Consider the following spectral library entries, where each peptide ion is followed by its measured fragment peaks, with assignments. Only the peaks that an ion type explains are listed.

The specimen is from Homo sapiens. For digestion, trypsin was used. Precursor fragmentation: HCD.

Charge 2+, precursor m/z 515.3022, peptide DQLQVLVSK
BEGIN PEAKS
129.10 = 15 y1-H2O+
130.09 = 7 y1-NH3+
147.11 = 14 y1+
185.17 = 25 int. VL-CO
213.16 = 16 int. VL
216.10 = 8 a2+
216.14 = 6 y2-H2O+
226.08 = 15 b2-H2O+
227.07 = 23 b2-NH3+
228.14 = 3 int. QV
234.15 = 43 y2+
242.15 = 13 int. QL
244.09 = 100 b2+
333.21 = 29 y3+
339.17 = 2 b3-H2O+
341.22 = 22 int. LQV
357.18 = 15 b3+
440.29 = 7 int. QVLV
446.30 = 28 y4+
454.30 = 11 int. LQVL
485.23 = 3 b4+
506.79 = 6 parent-NH3++
545.37 = 35 y5+
584.30 = 3 b5+
655.42 = 4 y6-H2O+
656.40 = 25 y6-NH3+
673.43 = 42 y6+
786.51 = 81 y7+
END PEAKS
ID confidence: high

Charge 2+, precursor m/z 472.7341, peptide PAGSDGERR
BEGIN PEAKS
112.09 = 23 R-NH3 immonium
141.10 = 71 a2+
157.11 = 8 y1-H2O+
158.09 = 5 y1-NH3+
169.10 = 47 b2+
175.12 = 100 y1+
226.12 = 17 b3+
259.15 = 60 y4++
313.15 = 4 b4+
313.21 = 4 y2-H2O+
314.19 = 4 y2-NH3+
331.13 = 4 int. AGSD
331.22 = 42 y2+
388.69 = 30 y7++
424.21 = 38 y8++
428.18 = 45 b5+
463.73 = 86 parent-H2O++
464.22 = 82 parent-NH3++
500.26 = 10 y4-NH3+
517.29 = 46 y4+
614.24 = 14 b7+
719.34 = 4 y6+
758.36 = 14 y7-H2O+
759.34 = 30 y7-NH3+
770.35 = 17 b8+
776.37 = 17 y7+
829.39 = 13 y8-H2O+
830.38 = 33 y8-NH3+
847.40 = 15 y8+
END PEAKS
ID confidence: high

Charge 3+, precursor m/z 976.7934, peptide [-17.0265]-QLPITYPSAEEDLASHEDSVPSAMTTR
BEGIN PEAKS
101.07 = 2 Q immonium
102.06 = 2 E immonium
136.08 = 3 Y immonium
175.12 = 7 y1+
183.15 = 40 int. LP-CO
211.14 = 9 int. LP
215.14 = 3 int. IT
294.18 = 100 a3+
312.19 = 29 int. PIT
322.18 = 19 b3+
377.21 = 3 y3+
385.17 = 4 int. PSAE
407.27 = 19 a4+
435.26 = 17 b4+
475.26 = 4 int. PITY
508.26 = 4 y4+
508.31 = 3 a5+
514.22 = 4 int. PSAEE
518.30 = 91 b5-H2O+
536.31 = 31 b5+
579.29 = 2 y5+
629.24 = 8 int. PSAEED
666.32 = 2 y6+
681.36 = 23 b6-H2O+
763.38 = 49 y7+
862.45 = 4 y8+
902.09 = 3 y25+++
949.48 = 11 y9+
987.94 = 2 y18++
1064.51 = 5 y10+
1066.98 = 4 y20++
1106.49 = 4 y21-H2O++
1115.50 = 76 y21++
1193.55 = 7 y11+
1197.03 = 14 y22++
1247.56 = 11 y23++
1330.61 = 5 y12+
1417.64 = 9 y13+
1488.68 = 5 y14+
1601.75 = 3 y15+
END PEAKS
ID confidence: high